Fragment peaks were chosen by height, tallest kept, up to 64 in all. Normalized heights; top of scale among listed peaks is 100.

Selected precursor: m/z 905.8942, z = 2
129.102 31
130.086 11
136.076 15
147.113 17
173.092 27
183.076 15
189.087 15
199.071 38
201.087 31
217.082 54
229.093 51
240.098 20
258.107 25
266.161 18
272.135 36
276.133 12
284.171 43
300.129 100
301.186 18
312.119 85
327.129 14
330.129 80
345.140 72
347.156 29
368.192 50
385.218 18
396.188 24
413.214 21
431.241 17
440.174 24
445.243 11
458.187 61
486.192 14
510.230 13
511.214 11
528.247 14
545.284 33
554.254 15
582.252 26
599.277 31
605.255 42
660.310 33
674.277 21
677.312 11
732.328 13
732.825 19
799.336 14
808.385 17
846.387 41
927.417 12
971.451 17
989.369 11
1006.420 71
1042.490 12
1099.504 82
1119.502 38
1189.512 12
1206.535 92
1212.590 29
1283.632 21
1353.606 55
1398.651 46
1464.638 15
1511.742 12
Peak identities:
129.102	y1-H2O+
130.086	y1-NH3+
147.113	y1+
173.092	a2+
183.076	b2-H2O+
189.087	internal SE-CO
199.071	internal SE-H2O
201.087	b2+
217.082	internal SE
240.098	internal EQ-H2O
258.107	internal EQ
266.161	y2-H2O+
276.133	internal QF
284.171	y2+
312.119	b3-H2O+
327.129	internal SEQ-H2O
330.129	b3+
345.140	internal SEQ
431.241	y3+
440.174	b4-H2O+
458.187	b4+
545.284	y4+
605.255	b5+
660.310	y5+
674.277	b6-H2O+
677.312	y10++
732.328	y11-H2O++
732.825	y11-NH3++
846.387	y6+
1006.420	y7+
1119.502	y8+
1189.512	y9-NH3+
1206.535	y9+
1353.606	y10+
1464.638	y11-NH3+
Best hit: (ac)-ASEQFSLC(cam)WDNFHK
Est. probability: 0.99
Lower-ranked matches: none close
Modified residues: acetylation on the N-terminus and carbamidomethylation on C8 | Calculated monoisotopic mass: 1809.7781 Da | Matched intensity: 61% | Bond coverage: 12 of 13 | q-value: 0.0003 | Taxon: Psylliodes chrysocephalus | Observed mass: 1809.774 Da

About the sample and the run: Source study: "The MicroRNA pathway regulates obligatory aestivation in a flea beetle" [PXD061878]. The sample was prepared from Psylliodes chrysocephalus. Recorded for this sample: material: whole body, adult females (pool of 4). Digest: trypsin. Spectra from Q Exactive, fragmentation method HCD.